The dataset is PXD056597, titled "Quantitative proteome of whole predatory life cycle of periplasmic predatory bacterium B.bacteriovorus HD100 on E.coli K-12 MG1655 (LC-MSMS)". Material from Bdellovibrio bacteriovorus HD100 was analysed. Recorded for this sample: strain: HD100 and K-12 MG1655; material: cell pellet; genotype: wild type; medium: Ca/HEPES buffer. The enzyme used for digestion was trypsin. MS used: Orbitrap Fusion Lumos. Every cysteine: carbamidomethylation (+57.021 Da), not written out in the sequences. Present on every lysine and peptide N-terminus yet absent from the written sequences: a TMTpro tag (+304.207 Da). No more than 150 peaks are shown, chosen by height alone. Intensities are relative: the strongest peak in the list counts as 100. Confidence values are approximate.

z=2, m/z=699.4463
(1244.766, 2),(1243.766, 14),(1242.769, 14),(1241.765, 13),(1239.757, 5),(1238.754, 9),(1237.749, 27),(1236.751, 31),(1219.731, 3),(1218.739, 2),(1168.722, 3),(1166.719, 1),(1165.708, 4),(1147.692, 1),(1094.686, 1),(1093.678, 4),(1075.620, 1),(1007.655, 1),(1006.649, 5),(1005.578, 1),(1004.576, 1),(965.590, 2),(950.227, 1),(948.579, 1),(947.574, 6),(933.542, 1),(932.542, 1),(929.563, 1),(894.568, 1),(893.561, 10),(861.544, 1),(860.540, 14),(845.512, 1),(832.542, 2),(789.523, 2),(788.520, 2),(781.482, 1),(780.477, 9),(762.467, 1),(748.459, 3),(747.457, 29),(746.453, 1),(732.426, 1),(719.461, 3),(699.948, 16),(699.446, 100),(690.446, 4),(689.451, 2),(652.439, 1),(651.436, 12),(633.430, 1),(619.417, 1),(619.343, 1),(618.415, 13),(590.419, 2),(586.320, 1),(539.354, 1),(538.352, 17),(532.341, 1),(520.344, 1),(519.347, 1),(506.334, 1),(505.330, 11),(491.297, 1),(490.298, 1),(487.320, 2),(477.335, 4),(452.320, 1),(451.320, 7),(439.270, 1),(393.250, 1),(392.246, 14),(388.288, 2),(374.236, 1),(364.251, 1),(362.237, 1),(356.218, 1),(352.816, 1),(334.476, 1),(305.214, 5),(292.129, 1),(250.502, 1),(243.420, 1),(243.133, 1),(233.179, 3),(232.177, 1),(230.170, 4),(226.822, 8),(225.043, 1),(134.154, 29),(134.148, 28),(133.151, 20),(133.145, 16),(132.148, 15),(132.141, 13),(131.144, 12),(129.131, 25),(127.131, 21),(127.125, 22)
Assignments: y1 451.320; y2 538.352; y3 651.436; y4 780.477; y5 893.561; y6 1006.649; b1 392.246; b2 505.330; b3 618.415; b4 747.457; b5 860.540; b6 947.574; y2-H2O 520.344; y3-H2O 633.430; y4-H2O 762.467; b2-H2O 487.320; b6-H2O 929.563; a1 364.251; a2 477.335; a3 590.419; a4 719.461; a5 832.542; prec-H2O^2+ 690.446; prec^2+ 699.446; internal LE 243.133; internal ILE 356.218; intact tag 305.214; tag reporter 127.125; tag reporter 127.131; tag reporter 129.131; tag reporter 131.144; tag reporter 132.141; tag reporter 132.148; tag reporter 133.145; tag reporter 133.151; tag reporter 134.148; tag reporter 134.154; b1 13C 393.250; y1 13C 452.320; b2 13C 506.334; y2 13C 539.354; b3 13C 619.417; y3 13C 652.439; prec^2+ 13C 699.948; b4 13C 748.459; y4 13C 781.482; b5 13C 861.544; y5 13C 894.568; b6 13C 948.579; y6 13C 1007.655
Candidates: {"SILEISK": "almost certain, 98%"}
Modified residues: only the fixed ones; Theoretical neutral mass: 1396.8787 Da; Mass error: -0.4 ppm; Matched intensity: 74%; Backbone bonds with an ion: 6 of 6; From protein: Dihydrolipoamide acetyltransferase component of pyruvate dehydrogenase complex (pdhC, Q6MPR6); Protein positions: 428-434; Residues the ladder does not order: none